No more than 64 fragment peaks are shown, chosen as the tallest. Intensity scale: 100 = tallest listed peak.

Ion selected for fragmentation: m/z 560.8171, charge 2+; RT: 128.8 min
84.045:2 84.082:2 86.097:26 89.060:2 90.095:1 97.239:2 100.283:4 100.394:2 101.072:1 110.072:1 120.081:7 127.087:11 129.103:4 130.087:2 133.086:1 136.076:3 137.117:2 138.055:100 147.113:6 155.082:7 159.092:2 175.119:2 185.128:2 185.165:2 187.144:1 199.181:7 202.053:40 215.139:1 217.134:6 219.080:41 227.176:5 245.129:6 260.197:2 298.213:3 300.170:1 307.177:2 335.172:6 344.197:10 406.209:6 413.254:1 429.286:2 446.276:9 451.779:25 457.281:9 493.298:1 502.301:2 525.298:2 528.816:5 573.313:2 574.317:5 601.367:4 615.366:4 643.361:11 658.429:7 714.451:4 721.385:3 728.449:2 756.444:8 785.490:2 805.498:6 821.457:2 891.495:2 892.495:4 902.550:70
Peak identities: 902.550 (y7), 219.080 (b2), 86.097 (Imm-L/I), 451.779 (y7^2+), 643.361 (int PFVLW), 344.197 (int PFV), 446.276 (y3), 457.281 (int PFVL), 756.444 (int PFVLWL), 658.429 (y5), 120.081 (Imm-F), 155.082 (b2-CH4SO), 147.113 (y1), 805.498 (y6), 528.816 (parent-CH4SO^2+), 129.103 (y1-H2O), 84.082 (Imm-K-NH3), 260.197 (y2), 130.087 (y1-NH3), 525.298 (y8^2+), 159.092 (Imm-W), 413.254 (int LWL), 493.298 (y8-CH4SO^2+)
Sequence: AM[Oxidation]PFVLWLK - 99%
Mods: oxidation on M2
Calculated monoisotopic mass: 1119.6151 Da
Mass error: +4.1 ppm
Intensity explained: 50%
Backbone bonds with an ion: 7 of 8
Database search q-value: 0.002
From protein: Eukaryotic translation initiation factor 5 (eIF5, Q9VXK6)
Stretches of unproven order: V5-L6

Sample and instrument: Taxonomy: Drosophila melanogaster. Conditions of this sample: strain: S2R+; material: cells; silac mix: Hakai knockdown (heavy) vs lacZ control knockdown (light), forward. Proteins were cut into peptides with trypsin. Mass spectrometer Q Exactive Plus, fragmentation HCD.